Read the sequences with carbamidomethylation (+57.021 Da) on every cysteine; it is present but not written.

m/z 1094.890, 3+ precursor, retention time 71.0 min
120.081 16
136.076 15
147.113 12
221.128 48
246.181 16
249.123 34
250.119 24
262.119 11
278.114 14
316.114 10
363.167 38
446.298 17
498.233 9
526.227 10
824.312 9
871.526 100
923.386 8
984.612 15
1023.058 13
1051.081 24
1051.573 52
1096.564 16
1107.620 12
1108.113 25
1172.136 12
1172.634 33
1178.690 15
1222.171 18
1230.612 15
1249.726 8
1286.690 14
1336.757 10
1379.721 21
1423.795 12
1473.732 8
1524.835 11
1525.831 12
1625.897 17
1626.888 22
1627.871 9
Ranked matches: unassigned

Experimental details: Recorded for this sample: organism: Metallosphaera javensis; material: whole cells; treatment: none (host monoculture). Proteins were cut into peptides with trypsin. Mass spectrometer Orbitrap Exploris 480, fragmentation HCD.